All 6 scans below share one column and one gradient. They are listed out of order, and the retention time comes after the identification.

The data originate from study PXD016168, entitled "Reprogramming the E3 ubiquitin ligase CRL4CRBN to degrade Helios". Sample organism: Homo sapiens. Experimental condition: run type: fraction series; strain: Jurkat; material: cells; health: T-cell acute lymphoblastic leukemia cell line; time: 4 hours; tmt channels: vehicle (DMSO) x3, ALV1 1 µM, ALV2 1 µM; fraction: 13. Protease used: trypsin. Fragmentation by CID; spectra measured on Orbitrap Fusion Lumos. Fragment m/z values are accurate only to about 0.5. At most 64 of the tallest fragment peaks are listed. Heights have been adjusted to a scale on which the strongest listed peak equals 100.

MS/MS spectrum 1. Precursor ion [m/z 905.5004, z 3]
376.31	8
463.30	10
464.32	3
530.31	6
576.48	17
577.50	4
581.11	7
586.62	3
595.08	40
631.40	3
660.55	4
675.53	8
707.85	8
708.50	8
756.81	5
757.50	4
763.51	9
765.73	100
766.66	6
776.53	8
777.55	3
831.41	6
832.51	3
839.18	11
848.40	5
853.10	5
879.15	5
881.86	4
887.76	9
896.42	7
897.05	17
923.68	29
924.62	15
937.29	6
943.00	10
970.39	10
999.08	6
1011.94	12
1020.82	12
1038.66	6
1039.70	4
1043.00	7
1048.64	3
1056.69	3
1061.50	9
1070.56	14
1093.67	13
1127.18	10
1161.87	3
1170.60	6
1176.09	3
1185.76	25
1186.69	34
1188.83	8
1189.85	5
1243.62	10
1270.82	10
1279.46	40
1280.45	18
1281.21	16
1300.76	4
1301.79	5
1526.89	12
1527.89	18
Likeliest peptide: [TMT6plex]-NGETSLK[TMT6plex]PEDFDFTVLSK[TMT6plex]
Confidence in the match: very high
Annotation:
- y1, 376.31
- y2, 463.30
- y3, 576.48
- y4, 675.53
- y5, 776.53
- y6, 923.68
- y7, 1038.66
- y8, 1185.76
- y9, 1300.76
- y11, 1526.89
- y12^2+, 943.00
- y13^2+, 999.08
- b3, 530.31
- b4, 631.40
- b6, 831.41
- b7, 1188.83
- b7^2+, 595.08
- b9^2+, 707.85
- b10^2+, 765.73
- b11^2+, 839.18
- b13^2+, 970.39
- b14^2+, 1020.82
- b12-H2O^2+, 887.76
- y2 M+1, 464.32
- y3 M+1, 577.50
- y5 M+1, 777.55
- b6 M+1, 832.51
- y6 M+1, 924.62
- y7 M+1, 1039.70
- b7 M+1, 1189.85
RT: 179.0 min

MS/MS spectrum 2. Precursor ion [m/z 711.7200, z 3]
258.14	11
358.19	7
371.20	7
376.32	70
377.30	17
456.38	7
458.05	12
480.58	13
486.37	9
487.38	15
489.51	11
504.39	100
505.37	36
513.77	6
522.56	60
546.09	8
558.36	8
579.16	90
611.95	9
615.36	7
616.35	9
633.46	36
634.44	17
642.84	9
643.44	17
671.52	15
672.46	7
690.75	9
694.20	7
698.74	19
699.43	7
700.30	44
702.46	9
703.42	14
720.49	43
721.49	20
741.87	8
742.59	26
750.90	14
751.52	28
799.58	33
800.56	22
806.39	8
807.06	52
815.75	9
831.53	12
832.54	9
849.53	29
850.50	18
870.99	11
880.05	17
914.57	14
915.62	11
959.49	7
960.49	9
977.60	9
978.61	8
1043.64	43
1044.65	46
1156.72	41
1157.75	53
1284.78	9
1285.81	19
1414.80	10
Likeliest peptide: [TMT6plex]-LTNLQDELQESEQK[TMT6plex]
Confidence in the match: very high
Annotation:
- y1, 376.32
- y2, 504.39
- y3, 633.46
- y4, 720.49
- y5, 849.53
- y6, 977.60
- y6^2+, 489.51
- y7^2+, 546.09
- b3, 558.36
- b4, 671.52
- b5, 799.58
- b6, 914.57
- b6^2+, 458.05
- b7, 1043.64
- b7^2+, 522.56
- b8, 1156.72
- b8^2+, 579.16
- b9, 1284.78
- b9^2+, 642.84
- b11^2+, 750.90
- b12^2+, 815.75
- y1-H2O, 358.19
- y2-H2O, 486.37
- y2-NH3, 487.38
- y3-H2O, 615.36
- y3-NH3, 616.35
- y4-H2O, 702.46
- y4-NH3, 703.42
- y5-H2O, 831.53
- y6-H2O, 959.49
- y6-NH3, 960.49
- b12-H2O^2+, 806.39
- y1 M+1, 377.30
- y2 M+1, 505.37
- y3 M+1, 634.44
- b4 M+1, 672.46
- y4 M+1, 721.49
- b5 M+1, 800.56
- y5 M+1, 850.50
- b6 M+1, 915.62
RT: 130.4 min

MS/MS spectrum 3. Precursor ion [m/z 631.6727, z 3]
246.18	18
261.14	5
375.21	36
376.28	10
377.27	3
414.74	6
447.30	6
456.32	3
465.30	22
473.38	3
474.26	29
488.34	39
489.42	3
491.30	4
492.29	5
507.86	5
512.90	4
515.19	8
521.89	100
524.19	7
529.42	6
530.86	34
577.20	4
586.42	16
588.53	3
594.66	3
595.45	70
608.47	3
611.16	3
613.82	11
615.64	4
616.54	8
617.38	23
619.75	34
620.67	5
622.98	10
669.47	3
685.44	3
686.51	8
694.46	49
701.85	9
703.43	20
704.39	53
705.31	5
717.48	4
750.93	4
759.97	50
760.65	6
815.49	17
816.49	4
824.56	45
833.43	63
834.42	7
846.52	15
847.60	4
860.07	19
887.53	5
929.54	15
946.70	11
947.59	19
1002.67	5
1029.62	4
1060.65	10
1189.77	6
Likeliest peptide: [TMT6plex]-LSVSTETLESELEAR
Confidence in the match: very high
Annotation:
- y2, 246.18
- y3, 375.21
- y4, 488.34
- y5, 617.38
- y6, 704.39
- y7, 833.43
- b3, 529.42
- b4, 616.54
- b5, 717.48
- b6, 846.52
- b7, 947.59
- b8, 1060.65
- b8^2+, 530.86
- b9, 1189.77
- b9^2+, 595.45
- b11^2+, 703.43
- b12^2+, 759.97
- b13^2+, 824.56
- b14^2+, 860.07
- b8-H2O^2+, 521.89
- b9-H2O^2+, 586.42
- b11-H2O^2+, 694.46
- b12-H2O^2+, 750.93
- b13-H2O^2+ or y7-H2O, 815.49
- b7-H2O or y8-NH3, 929.54
- y3 M+1, 376.28
- y4 M+1, 489.42
- y6 M+1, 705.31
- y7 M+1, 834.42
- b6 M+1, 847.60
RT: 156.8 min

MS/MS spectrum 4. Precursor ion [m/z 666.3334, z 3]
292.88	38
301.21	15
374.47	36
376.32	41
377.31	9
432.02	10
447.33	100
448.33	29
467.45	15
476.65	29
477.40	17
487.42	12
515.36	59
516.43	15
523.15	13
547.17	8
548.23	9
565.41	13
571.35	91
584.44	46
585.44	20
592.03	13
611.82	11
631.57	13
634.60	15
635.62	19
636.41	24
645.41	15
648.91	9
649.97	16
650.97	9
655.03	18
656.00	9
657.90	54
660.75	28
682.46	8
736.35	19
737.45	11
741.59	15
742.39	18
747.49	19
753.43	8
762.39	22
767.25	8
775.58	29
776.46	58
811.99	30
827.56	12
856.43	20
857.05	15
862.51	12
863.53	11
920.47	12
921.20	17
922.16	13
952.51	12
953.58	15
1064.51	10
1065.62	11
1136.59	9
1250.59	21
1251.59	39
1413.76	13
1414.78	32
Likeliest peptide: [TMT6plex]-DGLPYC[Carbamidomethyl]EADYHAK[TMT6plex]
Confidence in the match: very high
Annotation:
- y1, 376.32
- y2, 447.33
- y3, 584.44
- y3^2+, 292.88
- y4, 747.49
- y4^2+, 374.47
- y5, 862.51
- y5^2+, 432.02
- y6^2+, 467.45
- y8^2+, 611.82
- b3, 515.36
- b7, 1064.51
- b9, 1250.59
- b10, 1413.76
- a3, 487.42
- y1 M+1, 377.31
- y2 M+1, 448.33
- b3 M+1, 516.43
- y3 M+1, 585.44
RT: 61.4 min

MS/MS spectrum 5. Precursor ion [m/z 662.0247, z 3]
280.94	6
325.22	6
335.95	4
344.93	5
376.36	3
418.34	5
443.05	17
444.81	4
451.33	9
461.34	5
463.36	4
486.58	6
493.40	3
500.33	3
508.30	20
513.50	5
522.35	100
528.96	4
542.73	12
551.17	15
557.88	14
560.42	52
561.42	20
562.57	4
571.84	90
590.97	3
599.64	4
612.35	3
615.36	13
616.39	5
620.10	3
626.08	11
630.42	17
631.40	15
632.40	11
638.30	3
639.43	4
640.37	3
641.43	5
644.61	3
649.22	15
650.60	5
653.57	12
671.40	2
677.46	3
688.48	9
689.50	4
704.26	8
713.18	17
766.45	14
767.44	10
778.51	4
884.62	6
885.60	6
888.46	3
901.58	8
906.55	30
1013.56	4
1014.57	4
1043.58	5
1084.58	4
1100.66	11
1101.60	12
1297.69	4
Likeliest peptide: [TMT6plex]-GSSPTPPC[Carbamidomethyl]SPVQPSK[TMT6plex]
Confidence in the match: very high
Annotation:
- y1, 376.36
- y2, 463.36
- y3, 560.42
- y4, 688.48
- y4^2+, 344.93
- y6, 884.62
- y6^2+, 443.05
- y7^2+, 486.58
- b3, 461.34
- b8, 1013.56
- b9, 1100.66
- b9^2+, 551.17
- b11^2+, 649.22
- b12^2+, 713.18
- y4-NH3, 671.40
- b5-H2O, 641.43
- b7-H2O^2+, 418.34
- y3 M+1, 561.42
- y4 M+1, 689.50
RT: 49.5 min

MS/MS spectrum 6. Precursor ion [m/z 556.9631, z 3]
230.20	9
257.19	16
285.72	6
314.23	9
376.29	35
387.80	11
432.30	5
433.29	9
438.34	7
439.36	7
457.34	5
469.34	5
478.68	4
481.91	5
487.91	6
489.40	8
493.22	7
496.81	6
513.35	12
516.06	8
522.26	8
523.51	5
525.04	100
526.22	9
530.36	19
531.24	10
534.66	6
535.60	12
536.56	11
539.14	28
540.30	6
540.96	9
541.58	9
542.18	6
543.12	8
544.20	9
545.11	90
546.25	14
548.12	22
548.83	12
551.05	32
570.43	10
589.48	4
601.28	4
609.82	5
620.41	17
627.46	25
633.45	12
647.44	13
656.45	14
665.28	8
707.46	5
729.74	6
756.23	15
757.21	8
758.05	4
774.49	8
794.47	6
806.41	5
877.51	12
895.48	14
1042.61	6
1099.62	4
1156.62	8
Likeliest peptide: [TMT6plex]-QFDSSTFGGHK[TMT6plex]
Confidence in the match: very high
Annotation:
- y1, 376.29
- y2, 513.35
- y2^2+, 257.19
- y3, 570.43
- y3^2+, 285.72
- y4, 627.46
- y4^2+, 314.23
- y5, 774.49
- y5^2+, 387.80
- y6^2+, 438.34
- y7^2+, 481.91
- y8^2+, 525.04
- y10^2+, 656.45
- b3, 620.41
- b4, 707.46
- b5, 794.47
- b6, 895.48
- b7, 1042.61
- b8, 1099.62
- b9, 1156.62
- b6-H2O, 877.51
- b8-H2O^2+, 541.58
- b10^2+ or y10-H2O^2+, 647.44
- precursor-H2O^3+, 551.05
RT: 49.3 min